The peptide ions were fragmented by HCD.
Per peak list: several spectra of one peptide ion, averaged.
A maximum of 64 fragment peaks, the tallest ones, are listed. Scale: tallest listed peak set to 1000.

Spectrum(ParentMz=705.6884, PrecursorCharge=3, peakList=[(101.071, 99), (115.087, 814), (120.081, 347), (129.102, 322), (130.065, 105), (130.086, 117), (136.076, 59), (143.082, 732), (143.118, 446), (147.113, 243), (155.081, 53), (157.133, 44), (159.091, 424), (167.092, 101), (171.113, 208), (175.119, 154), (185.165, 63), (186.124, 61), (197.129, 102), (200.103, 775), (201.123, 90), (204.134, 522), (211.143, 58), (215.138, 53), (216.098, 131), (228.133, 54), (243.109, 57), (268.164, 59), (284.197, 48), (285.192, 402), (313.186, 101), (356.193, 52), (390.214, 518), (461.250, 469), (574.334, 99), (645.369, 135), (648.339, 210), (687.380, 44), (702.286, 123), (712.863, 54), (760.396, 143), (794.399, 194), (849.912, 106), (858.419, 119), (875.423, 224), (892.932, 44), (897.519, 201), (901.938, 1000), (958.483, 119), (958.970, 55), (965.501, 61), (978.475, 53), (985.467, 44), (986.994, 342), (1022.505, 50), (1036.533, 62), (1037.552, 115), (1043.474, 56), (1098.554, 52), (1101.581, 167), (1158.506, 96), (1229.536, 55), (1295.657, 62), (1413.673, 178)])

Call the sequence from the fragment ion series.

Since the precursor at m/z 705.6884 has charge 3+, its neutral mass is 2114.043 Da.

y ions: C-terminus first, starting mass water plus a proton (19.018):
y1 147.113: +128.095 = K
y2 204.134: +57.021 = G
y3 390.214: +186.080 = W
y4 461.250: +71.036 = A
y5 574.334: +113.084 = L/I
y6 645.369: +71.035 = A
y7 760.396: +115.027 = D
y8 875.423: +115.027 = D
y10 1101.581: +226.158 = a mass that would fit L/I + L/I
y? 1295.657: +194.076 = a gap that could be G + H
What remains between the final y ion and the whole peptide (MH+)? 819.39 = a gap (residues unknown)

For the b series, read from the N-terminus and start from a proton (1.007):
b2 143.082: +142.075 = a mass that would fit A + A
b3 200.103: +57.021 = G
b4 313.186: +113.083 = L/I

The complement of y 1295.657 lies 507.21 from b 313.186: a gap (residues unknown)

Together the steps give <142.075>GL<507.21><194.076><226.158>DDALAWGK, with each open stretch written as its mass. Each L may be isoleucine.

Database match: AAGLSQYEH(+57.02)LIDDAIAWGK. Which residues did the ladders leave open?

142.075 = AA (calculated 142.074)
507.21 = SQYE (calculated 507.197)
194.076 = H(+57.02) (calculated 194.080)
226.158 = LI (calculated 226.168)
The peptide's calculated mass is 2114.043 Da.

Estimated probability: 99%
Ions assigned: 101.071 -> imm(Q) | 115.087 -> a2 | 129.102 -> y1-H2O | 130.086 -> y1-NH3 | 136.076 -> imm(Y) | 143.082 -> b2 | 143.118 -> int. GL-CO | 147.113 -> y1 | 159.091 -> imm(W) | 171.113 -> int. GL | 186.124 -> y2-H2O | 200.103 -> b3 | 201.123 -> int. LS | 204.134 -> y2 | 216.098 -> int. SQ | 285.192 -> a4 | 313.186 -> b4 | 390.214 -> y3 | 461.250 -> y4 | 574.334 -> y5 | 645.369 -> y6 | 648.339 -> y11^2 | 712.863 -> y12^2 | 760.396 -> y7 | 794.399 -> y13^2 | 849.912 -> y14-NH3^2 | 858.419 -> y14^2 | 875.423 -> y8 | 892.932 -> y15-H2O^2 | 901.938 -> y15^2 | 958.483 -> y16^2 | 958.970 -> y16^2 13C | 978.475 -> y17-NH3^2 | 986.994 -> y17^2 | 1022.505 -> y18^2 | 1101.581 -> y10 | 1295.657 -> y11